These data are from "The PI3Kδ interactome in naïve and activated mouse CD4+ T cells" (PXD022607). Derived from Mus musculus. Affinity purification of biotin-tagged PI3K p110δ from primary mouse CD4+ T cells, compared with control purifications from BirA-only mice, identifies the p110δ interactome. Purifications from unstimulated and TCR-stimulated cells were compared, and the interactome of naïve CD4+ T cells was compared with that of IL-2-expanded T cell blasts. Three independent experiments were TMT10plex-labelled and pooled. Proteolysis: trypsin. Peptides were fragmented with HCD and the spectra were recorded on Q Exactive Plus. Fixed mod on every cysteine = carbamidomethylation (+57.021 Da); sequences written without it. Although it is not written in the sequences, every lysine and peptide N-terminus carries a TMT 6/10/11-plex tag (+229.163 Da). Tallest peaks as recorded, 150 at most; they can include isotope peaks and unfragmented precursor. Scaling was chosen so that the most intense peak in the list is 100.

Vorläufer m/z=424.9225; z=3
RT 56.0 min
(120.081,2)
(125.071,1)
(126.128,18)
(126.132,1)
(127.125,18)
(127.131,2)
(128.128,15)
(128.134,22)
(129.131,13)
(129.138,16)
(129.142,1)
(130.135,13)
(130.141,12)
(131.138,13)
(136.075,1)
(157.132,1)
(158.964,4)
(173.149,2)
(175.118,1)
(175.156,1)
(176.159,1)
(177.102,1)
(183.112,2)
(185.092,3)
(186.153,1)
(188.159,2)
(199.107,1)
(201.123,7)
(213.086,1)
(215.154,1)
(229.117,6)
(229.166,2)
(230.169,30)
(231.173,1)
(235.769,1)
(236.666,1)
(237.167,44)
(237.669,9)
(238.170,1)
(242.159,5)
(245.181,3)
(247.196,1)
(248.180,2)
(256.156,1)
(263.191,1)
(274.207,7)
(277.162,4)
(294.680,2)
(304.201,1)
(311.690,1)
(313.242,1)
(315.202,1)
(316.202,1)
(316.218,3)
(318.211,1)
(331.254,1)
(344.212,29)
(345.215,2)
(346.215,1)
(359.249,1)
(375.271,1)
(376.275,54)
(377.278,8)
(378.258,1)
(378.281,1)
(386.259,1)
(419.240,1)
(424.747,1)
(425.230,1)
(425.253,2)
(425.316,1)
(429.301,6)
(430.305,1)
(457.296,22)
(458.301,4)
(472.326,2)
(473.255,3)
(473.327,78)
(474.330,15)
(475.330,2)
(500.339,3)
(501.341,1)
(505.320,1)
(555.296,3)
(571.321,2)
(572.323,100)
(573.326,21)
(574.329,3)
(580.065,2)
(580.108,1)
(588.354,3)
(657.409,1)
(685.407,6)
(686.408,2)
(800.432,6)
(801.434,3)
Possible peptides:
- NLDIDPK [almost certain]
Calculated mass: 1271.7491 Da
Precursor mass error: -2.7 ppm
Intensity explained: 90%
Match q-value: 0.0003
Protein's organism: Mus musculus
Explained peaks:
m/z 376.275: y1 +K
m/z 473.327: y2 +P
m/z 237.167: y2(2+)
m/z 588.354: y3 +D
m/z 294.680: y3(2+)
m/z 344.212: b1 +N
m/z 457.296: b2 +L
m/z 572.323: b3 +D
m/z 685.407: b4 +I
m/z 800.432: b5 +D
m/z 359.249: y1-NH3
m/z 571.321: y3-NH3
m/z 555.296: b3-NH3
m/z 316.218: a1
m/z 429.301: a2
m/z 657.409: a4
m/z 185.092: int DP-CO
m/z 201.123: int LD-CO
m/z 213.086: int DP
m/z 229.117: int LD
m/z 230.169: tag ion
m/z 126.128: reporter ion
m/z 126.132: reporter ion
m/z 127.125: reporter ion
m/z 127.131: reporter ion
m/z 128.128: reporter ion
m/z 128.134: reporter ion
m/z 129.131: reporter ion
m/z 129.138: reporter ion
m/z 129.142: reporter ion
m/z 130.135: reporter ion
m/z 130.141: reporter ion
m/z 131.138: reporter ion
m/z 231.173: tag ion 13C
m/z 237.669: y2(2+) 13C
m/z 238.170: y2(2+) 13C2
m/z 345.215: b1 13C
m/z 346.215: b1 13C2
m/z 377.278: y1 13C
m/z 378.281: y1 13C2
m/z 430.305: a2 13C
m/z 458.301: b2 13C
m/z 474.330: y2 13C
m/z 475.330: y2 13C2
m/z 573.326: b3 13C
m/z 574.329: b3 13C2
m/z 686.408: b4 13C
m/z 801.434: b5 13C